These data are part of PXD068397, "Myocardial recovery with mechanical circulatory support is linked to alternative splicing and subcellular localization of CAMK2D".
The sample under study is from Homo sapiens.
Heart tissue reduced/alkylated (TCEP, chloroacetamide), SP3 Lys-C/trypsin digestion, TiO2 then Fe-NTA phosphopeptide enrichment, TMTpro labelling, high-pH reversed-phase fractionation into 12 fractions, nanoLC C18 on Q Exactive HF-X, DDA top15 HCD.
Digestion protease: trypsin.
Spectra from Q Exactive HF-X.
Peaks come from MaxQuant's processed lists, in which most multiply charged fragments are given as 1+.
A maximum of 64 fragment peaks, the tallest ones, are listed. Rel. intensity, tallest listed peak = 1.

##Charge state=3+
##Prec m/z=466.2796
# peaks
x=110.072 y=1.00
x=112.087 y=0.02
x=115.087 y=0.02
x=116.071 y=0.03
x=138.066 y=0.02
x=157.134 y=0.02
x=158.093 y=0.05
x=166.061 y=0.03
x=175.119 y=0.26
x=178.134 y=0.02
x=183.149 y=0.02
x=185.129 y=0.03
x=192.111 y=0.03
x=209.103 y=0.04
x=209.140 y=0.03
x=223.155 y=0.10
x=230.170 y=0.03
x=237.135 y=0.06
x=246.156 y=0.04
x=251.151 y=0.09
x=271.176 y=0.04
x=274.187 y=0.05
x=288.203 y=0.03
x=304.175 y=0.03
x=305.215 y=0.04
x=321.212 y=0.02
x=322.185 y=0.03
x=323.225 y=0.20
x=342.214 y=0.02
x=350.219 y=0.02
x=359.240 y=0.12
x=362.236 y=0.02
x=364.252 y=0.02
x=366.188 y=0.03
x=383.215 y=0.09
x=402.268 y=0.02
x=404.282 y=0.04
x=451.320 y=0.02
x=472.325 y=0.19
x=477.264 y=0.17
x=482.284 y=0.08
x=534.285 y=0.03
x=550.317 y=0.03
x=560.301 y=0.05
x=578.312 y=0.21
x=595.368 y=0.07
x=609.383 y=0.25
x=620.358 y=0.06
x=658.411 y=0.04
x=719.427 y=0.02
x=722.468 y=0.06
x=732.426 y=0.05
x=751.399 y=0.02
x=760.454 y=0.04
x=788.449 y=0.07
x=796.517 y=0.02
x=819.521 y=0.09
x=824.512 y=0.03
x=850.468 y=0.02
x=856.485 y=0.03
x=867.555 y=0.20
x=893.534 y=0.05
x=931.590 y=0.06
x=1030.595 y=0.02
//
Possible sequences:
1. [TMTpro]-GDTPLHIAIR: secure, 99%
Modifications: a TMTpro tag on the N-terminus; Calculated monoisotopic mass: 1395.8159 Da; Mass error: +0.8 ppm; Matched intensity: 64%; Cleavages seen: 9 of 9; Protein's organism: Homo sapiens
Assigned peaks:
mz,ion
110.072,imm. H
112.087,imm. R-NH3
157.134,IA-CO internal
158.093,y1-NH3
175.119,y1
185.129,IA internal
223.155,LH-CO internal
251.151,LH internal
271.176,y2-NH3
288.203,y2
305.215,whole tag
322.185,HIA internal
342.214,y3-NH3
359.240,y3
362.236,b1
472.325,y4
477.264,b2
550.317,a3
560.301,b3-H2O
578.312,b3
609.383,y5
722.468,y6
760.454,a5
788.449,b5
819.521,y7